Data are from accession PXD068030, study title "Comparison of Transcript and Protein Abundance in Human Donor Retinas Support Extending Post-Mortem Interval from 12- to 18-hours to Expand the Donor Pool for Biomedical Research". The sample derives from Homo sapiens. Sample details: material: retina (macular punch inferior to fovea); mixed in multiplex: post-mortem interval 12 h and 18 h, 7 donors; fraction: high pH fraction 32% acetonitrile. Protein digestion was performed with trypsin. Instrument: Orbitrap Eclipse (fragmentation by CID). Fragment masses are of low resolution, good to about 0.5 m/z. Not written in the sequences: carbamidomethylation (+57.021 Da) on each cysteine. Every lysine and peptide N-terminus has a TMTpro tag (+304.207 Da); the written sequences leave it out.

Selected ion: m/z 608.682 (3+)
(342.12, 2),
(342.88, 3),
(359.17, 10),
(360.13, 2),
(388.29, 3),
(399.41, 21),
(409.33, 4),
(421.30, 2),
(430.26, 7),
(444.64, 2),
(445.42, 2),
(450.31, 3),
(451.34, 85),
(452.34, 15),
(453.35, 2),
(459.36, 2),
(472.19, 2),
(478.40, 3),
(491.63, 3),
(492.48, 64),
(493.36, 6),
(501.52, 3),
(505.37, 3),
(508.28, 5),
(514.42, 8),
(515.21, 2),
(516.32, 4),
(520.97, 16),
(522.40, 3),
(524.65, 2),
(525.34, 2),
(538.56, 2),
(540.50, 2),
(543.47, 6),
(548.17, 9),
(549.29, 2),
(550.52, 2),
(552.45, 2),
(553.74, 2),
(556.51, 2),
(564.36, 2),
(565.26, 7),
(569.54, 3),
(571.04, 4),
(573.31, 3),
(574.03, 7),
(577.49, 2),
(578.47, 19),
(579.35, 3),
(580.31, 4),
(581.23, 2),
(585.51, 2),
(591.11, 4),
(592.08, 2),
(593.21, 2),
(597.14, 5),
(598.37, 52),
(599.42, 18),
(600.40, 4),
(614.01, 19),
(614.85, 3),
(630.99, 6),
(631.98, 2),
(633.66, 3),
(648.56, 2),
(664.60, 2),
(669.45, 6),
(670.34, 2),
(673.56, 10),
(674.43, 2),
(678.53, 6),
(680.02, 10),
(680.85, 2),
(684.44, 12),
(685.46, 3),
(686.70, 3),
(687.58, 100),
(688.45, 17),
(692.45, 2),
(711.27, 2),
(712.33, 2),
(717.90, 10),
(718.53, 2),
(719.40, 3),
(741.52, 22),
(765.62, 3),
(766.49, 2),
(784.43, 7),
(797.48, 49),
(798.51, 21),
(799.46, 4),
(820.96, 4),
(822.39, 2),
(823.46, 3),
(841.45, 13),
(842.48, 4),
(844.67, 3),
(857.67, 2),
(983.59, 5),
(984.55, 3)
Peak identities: 451.34 [y1 +K] | 598.37 [y2 +F] | 669.45 [y3 +A] | 784.43 [y4 +D] | 841.45 [y5 +G] | 514.42 [y6 2+ +W] | 459.36 [b2 +PG] | 516.32 [b3 +G] | 684.44 [b5 +PA] | 797.48 [b6 +L] | 399.41 [b6 2+] | 983.59 [b7 +W] | 492.48 [b7 2+] | 520.97 [b8 2+ +G] | 578.47 [b9 2+ +D] | 614.01 [b10 2+ +A] | 687.58 [b11 2+ +F] | 823.46 [y5-H2O] | 452.34 [y1 M+1] | 599.42 [y2 M+1] | 670.34 [y3 M+1] | 685.46 [b5 M+1] | 798.51 [b6 M+1] | 842.48 [y5 M+1] | 984.55 [b7 M+1]
Candidates:
  PGGPALWGDAFK - secure, 99%
Modifications: only the fixed ones | Formula: C74[13C]14H132N16[15N]4O21 | Bonds covered: 9 of 11 | Taxon: Homo sapiens | Observed mass: 1823.024 Da